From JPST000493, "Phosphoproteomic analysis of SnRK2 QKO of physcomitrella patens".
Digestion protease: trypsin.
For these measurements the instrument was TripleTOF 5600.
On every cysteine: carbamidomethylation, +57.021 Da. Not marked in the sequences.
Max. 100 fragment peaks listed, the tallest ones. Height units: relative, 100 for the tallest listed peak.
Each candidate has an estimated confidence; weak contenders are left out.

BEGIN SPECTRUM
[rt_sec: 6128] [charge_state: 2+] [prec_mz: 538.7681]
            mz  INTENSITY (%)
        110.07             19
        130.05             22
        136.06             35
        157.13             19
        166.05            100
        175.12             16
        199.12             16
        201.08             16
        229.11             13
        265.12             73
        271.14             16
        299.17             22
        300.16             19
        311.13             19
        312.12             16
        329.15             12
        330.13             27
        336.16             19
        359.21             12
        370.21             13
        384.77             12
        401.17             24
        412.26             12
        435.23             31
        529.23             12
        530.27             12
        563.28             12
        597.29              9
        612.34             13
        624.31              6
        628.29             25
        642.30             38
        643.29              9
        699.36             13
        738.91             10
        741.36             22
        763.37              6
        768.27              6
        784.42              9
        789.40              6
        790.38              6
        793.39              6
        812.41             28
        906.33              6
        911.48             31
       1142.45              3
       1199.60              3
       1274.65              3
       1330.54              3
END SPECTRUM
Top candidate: IAEEAGAVAVM[+15.9949] (99%)
Theoretical neutral mass: 1075.5220 Da; Precursor mass error: -0.3 ppm; Matched intensity: 48%; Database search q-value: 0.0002; Observed mass: 1075.522 Da
Annotation: 166.05 -> y1 +M[+15.9949], 265.12 -> y2 +V, 336.16 -> y3 +A, 435.23 -> y4 +V, 763.37 -> y8, 642.30 -> b7, 812.41 -> b9 +VA, 911.48 -> b10 +V, 624.31 -> b7-H2O, 157.13 -> a2, 784.42 -> a9, 299.17 -> int AGAV, 329.15 -> int EAGA, 330.13 -> int AEE